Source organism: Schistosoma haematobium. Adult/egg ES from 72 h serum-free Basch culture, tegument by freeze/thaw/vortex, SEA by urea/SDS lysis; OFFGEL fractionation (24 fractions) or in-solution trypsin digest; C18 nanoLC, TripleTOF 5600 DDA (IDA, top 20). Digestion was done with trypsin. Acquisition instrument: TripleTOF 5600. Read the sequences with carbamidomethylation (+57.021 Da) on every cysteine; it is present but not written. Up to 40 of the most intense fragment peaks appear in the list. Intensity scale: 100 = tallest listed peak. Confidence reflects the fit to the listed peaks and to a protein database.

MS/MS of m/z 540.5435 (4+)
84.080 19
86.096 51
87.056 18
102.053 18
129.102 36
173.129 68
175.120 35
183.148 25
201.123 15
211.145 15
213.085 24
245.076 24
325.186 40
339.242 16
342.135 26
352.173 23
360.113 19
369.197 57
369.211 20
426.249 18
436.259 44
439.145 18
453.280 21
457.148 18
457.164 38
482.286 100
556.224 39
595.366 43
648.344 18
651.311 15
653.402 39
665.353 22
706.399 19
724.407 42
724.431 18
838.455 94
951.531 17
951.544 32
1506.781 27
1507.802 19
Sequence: SIKPINPDEDVINEILGHR
Probability: 99%
Elemental formula: C94H155N27O31
Cleavages seen: 9 of 18
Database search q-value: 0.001
Observed mass: 2158.145 Da
Residues whose order the peaks leave open: S1-I2, K3-N6, P7-V11, G17-H18
Identified fragments: 84.080 imm K-NH3; 86.096 imm L/I; 87.056 imm N; 102.053 imm E; 173.129 a2; 175.120 y1; 183.148 internal PI-CO; 201.123 b2; 211.145 internal PI; 213.085 internal PD; 245.076 internal DE; 325.186 internal PIN; 339.242 internal IKP; 342.135 internal PDE; 352.173 y3-NH3; 369.197 y3; 453.280 internal KPIN; 482.286 y4; 556.224 internal PDEDV; 595.366 y5; 653.402 b6; 706.399 y6-H2O; 724.407 y6; 838.455 y7; 951.531 y8; 1506.781 y13; 1507.802 y13 13C